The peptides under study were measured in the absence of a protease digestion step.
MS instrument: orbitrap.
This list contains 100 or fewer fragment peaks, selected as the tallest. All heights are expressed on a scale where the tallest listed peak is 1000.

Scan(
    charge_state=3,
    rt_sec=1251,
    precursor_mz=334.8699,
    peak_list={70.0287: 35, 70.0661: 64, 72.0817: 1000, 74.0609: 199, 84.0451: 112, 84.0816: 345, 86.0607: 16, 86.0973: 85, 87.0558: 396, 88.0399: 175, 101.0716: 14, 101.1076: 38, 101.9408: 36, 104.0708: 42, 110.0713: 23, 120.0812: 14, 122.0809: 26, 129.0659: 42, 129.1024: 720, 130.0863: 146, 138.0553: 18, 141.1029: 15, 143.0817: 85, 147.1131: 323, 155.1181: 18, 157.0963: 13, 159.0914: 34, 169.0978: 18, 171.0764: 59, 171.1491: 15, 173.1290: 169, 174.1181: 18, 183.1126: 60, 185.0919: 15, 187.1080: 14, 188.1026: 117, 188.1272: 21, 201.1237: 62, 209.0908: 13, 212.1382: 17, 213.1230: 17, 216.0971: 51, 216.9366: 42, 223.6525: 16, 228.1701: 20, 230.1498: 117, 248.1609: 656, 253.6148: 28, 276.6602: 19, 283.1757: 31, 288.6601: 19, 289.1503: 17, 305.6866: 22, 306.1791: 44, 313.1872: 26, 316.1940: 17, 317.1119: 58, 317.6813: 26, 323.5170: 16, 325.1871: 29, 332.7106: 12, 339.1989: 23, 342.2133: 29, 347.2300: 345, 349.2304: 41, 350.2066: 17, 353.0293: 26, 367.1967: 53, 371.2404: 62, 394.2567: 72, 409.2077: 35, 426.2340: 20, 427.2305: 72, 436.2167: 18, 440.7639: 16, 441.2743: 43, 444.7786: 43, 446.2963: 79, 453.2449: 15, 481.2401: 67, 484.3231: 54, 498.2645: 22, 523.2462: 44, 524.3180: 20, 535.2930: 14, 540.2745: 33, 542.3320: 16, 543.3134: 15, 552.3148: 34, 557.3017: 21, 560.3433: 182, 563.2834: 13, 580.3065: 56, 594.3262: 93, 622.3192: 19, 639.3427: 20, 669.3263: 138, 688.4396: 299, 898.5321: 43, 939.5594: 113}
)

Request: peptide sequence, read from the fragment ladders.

A neutral mass of 1001.588 Da follows from the precursor at m/z 334.8699 with charge 3+.

y ladder as read from the C-terminus, with water plus a proton (19.018) as the base:
y1 147.1131: +128.0953 = K
y2 248.1609: +101.0478 = T
y3 347.2300: +99.0691 = V
y4 446.2963: +99.0663 = V
y5 560.3433: +114.0470 = N
y6 688.4396: +128.0963 = K
Taking the last y ion from MH+ leaves 314.16 = a mass that would fit K + W, or Q + W

b ions, from the N-terminus, starting at a proton (1.007):
b2 216.0971: +215.0898 = a mass that would fit N + T, or Q + S
b 557.3017: +341.2046 = a gap, not read here

The complement of y 688.4396 lies 99.07 from b 216.0971: V

What the steps support is (215.0898 Da)VKNVVTK; they leave the rest open.

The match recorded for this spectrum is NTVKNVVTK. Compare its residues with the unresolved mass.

Gap 215.0898 -> NT (215.091)
Whole peptide: calculated 1001.587 Da, measured 1001.588.

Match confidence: 0.99
Labelled peaks: 72.0817 = V immonium, 74.0609 = y1²⁺, 84.0816 = K-NH3 immonium, 87.0558 = a1, 101.1076 = K immonium, 129.1024 = y1-H2O, 130.0863 = y1-NH3, 147.1131 = y1, 173.1290 = TV-CO internal, 174.1181 = y3²⁺, 183.1126 = TV-H2O internal, 188.1026 = a2, 201.1237 = TV internal, 216.0971 = b2, 223.6525 = y4²⁺, 228.1701 = VK internal, 230.1498 = y2-H2O, 248.1609 = y2, 313.1872 = NVV internal, 342.2133 = VKN internal, 347.2300 = y3, 394.2567 = y7²⁺, 426.2340 = b4-NH3, 444.7786 = y8²⁺, 446.2963 = y4, 540.2745 = b5-NH3, 542.3320 = y5-H2O, 543.3134 = y5-NH3, 557.3017 = b5, 560.3433 = y5, 639.3427 = b6-NH3, 688.4396 = y6